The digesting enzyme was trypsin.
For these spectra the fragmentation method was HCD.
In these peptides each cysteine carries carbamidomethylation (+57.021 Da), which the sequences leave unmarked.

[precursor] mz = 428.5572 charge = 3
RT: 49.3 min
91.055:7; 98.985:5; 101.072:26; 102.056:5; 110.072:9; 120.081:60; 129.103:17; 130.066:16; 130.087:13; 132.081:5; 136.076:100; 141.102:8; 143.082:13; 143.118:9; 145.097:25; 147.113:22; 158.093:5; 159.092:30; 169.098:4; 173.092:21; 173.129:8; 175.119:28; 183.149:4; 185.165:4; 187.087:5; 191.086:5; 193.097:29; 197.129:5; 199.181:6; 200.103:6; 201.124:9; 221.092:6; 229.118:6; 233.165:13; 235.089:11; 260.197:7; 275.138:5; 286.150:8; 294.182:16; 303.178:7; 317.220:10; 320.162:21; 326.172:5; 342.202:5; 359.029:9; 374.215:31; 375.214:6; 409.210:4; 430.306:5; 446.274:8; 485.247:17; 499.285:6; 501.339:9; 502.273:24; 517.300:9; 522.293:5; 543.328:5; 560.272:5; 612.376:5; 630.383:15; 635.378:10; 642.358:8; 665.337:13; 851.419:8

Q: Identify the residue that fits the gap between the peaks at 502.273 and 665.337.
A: The two peaks differ by 163.064; this matches tyrosine (Y), residue mass 163.063.

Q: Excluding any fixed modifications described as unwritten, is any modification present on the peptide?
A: No, none.

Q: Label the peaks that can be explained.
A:
mz,ion
101.072,Q immonium
120.081,F immonium
136.076,Y immonium
145.097,a2+
158.093,y1-NH3+
159.092,W immonium
173.092,b2+
175.119,y1+
200.103,int. QA
286.150,y2-NH3+
303.178,y2+
320.162,b3+
374.215,y3+
485.247,y4-NH3+
502.273,y4+
665.337,y5+
851.419,y6+

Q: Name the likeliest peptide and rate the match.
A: TAFIWYQAQR 99%

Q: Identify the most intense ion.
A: m/z 136.076 = Y immonium; the immonium ion of tyrosine.

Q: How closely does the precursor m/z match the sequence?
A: A theoretical m/z of 428.5559 puts the error at +3.0 ppm.

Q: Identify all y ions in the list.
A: y1, y2, y3, y4, y5 and y6.

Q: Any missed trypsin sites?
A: No missed cleavages.